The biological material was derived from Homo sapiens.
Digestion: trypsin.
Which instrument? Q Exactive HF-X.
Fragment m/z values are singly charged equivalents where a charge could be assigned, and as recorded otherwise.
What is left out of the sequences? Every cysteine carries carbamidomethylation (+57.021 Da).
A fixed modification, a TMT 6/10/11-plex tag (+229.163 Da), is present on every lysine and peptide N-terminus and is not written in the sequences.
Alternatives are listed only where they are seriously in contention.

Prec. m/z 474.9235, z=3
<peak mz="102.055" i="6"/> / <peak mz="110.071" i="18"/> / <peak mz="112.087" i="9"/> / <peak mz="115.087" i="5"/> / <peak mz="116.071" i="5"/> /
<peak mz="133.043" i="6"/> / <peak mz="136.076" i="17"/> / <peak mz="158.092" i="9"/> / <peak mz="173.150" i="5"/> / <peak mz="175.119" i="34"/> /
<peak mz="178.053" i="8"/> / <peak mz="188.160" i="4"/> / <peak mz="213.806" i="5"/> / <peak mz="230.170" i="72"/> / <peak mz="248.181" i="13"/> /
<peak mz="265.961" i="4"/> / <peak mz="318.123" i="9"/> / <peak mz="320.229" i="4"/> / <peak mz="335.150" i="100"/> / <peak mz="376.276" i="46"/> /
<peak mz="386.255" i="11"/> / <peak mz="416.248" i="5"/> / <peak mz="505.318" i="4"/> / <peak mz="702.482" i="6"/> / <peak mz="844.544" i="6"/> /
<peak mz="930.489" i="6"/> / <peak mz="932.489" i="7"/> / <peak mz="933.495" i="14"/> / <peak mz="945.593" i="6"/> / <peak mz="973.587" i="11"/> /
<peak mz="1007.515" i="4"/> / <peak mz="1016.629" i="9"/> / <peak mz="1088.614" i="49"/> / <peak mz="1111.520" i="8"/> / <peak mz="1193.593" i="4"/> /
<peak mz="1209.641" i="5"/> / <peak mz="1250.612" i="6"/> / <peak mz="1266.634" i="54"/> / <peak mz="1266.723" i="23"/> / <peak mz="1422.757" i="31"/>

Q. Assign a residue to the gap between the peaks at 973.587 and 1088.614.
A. The peaks are 115.027 apart, matching aspartate (D) with residue mass 115.027.

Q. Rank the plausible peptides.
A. WKAEDCR
Probability correct: 98%
Could also be: none close

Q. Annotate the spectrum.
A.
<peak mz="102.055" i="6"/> [imm(E)] / <peak mz="110.071" i="18"/> [?] / <peak mz="112.087" i="9"/> [imm(R-NH3)] / <peak mz="115.087" i="5"/> [?] / <peak mz="116.071" i="5"/> [?] /
<peak mz="133.043" i="6"/> [imm(C(cam))] / <peak mz="136.076" i="17"/> [?] / <peak mz="158.092" i="9"/> [y_1-NH3] / <peak mz="173.150" i="5"/> [?] / <peak mz="175.119" i="34"/> [y_1] /
<peak mz="178.053" i="8"/> [?] / <peak mz="188.160" i="4"/> [?] / <peak mz="213.806" i="5"/> [?] / <peak mz="230.170" i="72"/> [cleaved tag] / <peak mz="248.181" i="13"/> [?] /
<peak mz="265.961" i="4"/> [?] / <peak mz="318.123" i="9"/> [y_2-NH3] / <peak mz="320.229" i="4"/> [?] / <peak mz="335.150" i="100"/> [y_2] / <peak mz="376.276" i="46"/> [?] /
<peak mz="386.255" i="11"/> [?] / <peak mz="416.248" i="5"/> [b_1] / <peak mz="505.318" i="4"/> [?] / <peak mz="702.482" i="6"/> [?] / <peak mz="844.544" i="6"/> [b_3] /
<peak mz="930.489" i="6"/> [?] / <peak mz="932.489" i="7"/> [?] / <peak mz="933.495" i="14"/> [?] / <peak mz="945.593" i="6"/> [a_4] / <peak mz="973.587" i="11"/> [b_4] /
<peak mz="1007.515" i="4"/> [y_6] / <peak mz="1016.629" i="9"/> [?] / <peak mz="1088.614" i="49"/> [b_5] / <peak mz="1111.520" i="8"/> [?] / <peak mz="1193.593" i="4"/> [?] /
<peak mz="1209.641" i="5"/> [?] / <peak mz="1250.612" i="6"/> [?] / <peak mz="1266.634" i="54"/> [?] / <peak mz="1266.723" i="23"/> [?] / <peak mz="1422.757" i="31"/> [precursor]

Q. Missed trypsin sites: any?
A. 1 skipped, after K2.

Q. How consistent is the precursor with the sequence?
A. The error is -0.3 ppm, given a calculated m/z of 474.9236.